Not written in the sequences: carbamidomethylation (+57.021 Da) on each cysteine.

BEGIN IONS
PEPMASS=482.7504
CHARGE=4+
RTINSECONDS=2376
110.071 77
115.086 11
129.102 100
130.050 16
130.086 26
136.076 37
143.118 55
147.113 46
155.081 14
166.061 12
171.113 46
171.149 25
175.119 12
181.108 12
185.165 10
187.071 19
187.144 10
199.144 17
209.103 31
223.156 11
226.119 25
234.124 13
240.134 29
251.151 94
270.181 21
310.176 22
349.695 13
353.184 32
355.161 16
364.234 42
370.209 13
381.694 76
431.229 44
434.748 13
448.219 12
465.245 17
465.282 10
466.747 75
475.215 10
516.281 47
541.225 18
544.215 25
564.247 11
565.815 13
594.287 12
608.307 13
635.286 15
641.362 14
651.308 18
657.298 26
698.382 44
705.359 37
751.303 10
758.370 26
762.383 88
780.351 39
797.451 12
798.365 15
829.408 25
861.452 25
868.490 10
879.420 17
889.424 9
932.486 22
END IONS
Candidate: EKPQEGEVVAVGPGKM(ox)EK
Confidence: probable
Competing matches: n/a
PTMs: oxidation on M16
Elemental formula: C82H138N22O29S
Theoretical neutral mass: 1926.9721 Da
Error: +0.2 ppm
Intensity explained: 54%
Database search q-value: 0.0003
Observed mass: 1926.972 Da
Peak annotations:
y1 +K 147.113
y5 608.307
y6 +P 705.359
y6++ 353.184
y7 +G 762.383
y7++ 381.694
y8 +V 861.452
y8++ 431.229
y9 +A 932.486
y9++ 466.747
y10++ +V 516.281
y11++ +V 565.815
b7 798.365
y1-H2O 129.102
y1-NH3 130.086
y6-CH4SO 641.362
y7-CH4SO 698.382
y7-CH4SO++ 349.695
y8-CH4SO 797.451
y9-CH4SO 868.490
y9-CH4SO++ 434.748
b2-H2O 240.134
b4-H2O 465.245
b5-H2O 594.287
b6-H2O 651.308
b7-H2O 780.351
b8-H2O 879.420
VVA internal 270.181
PQE internal 355.161
PQEGE internal 541.225
Likely co-fragmented peptide: HAYGDIYK/2 at m/z 483.74, with b2 209.103, y2 310.176, b5 544.215, b6 657.298, y6 758.370, y7 829.408

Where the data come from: Protein digestion was performed with trypsin. Fragmentation was carried out by HCD, with Orbitrap Exploris 480 as the instrument.